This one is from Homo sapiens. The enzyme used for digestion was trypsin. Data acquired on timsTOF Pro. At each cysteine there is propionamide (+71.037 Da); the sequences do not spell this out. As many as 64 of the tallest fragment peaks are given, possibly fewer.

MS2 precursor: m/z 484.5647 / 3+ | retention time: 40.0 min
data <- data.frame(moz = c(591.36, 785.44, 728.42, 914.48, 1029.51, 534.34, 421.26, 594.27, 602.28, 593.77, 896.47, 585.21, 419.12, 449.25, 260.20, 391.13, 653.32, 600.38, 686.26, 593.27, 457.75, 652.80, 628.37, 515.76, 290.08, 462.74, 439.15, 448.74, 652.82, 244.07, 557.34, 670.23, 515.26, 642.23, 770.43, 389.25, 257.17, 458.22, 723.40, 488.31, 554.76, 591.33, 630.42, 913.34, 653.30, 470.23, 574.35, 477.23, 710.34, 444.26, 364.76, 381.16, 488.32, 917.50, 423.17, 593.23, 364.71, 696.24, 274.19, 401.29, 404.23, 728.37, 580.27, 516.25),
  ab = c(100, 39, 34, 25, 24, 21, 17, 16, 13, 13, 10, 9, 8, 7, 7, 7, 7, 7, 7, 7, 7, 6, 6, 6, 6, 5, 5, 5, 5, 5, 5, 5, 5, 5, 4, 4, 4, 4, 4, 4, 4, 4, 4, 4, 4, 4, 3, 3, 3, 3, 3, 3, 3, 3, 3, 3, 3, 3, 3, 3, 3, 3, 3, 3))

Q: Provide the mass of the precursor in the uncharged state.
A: Applying (m/z − 1.00728) × 3 yields 1450.672 Da.

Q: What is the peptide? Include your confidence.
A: FTCDEGHGIFVR 99%

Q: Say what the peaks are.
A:
274.19  y2
421.26  y3
534.34  y4
591.36  y5
728.42  y6
364.71  y6(2+)
785.44  y7
914.48  y8
457.75  y8(2+)
1029.51  y9
515.26  y9(2+)
602.28  y10(2+)
652.80  y11(2+)
423.17  b3
404.23  y3-NH3
896.47  y8-H2O
448.74  y8-H2O(2+)
593.27  y10-H2O(2+)
593.77  y10-NH3(2+)
290.08  int CD
391.13  int TCD
419.12  int CDE
439.15  int DEGH
515.76  y9(2+) 13C
594.27  y10-NH3(2+) 13C

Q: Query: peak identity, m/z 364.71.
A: For m/z 364.71, the assignment is y6(2+): the last 6 residues (HGIFVR), charge 2+.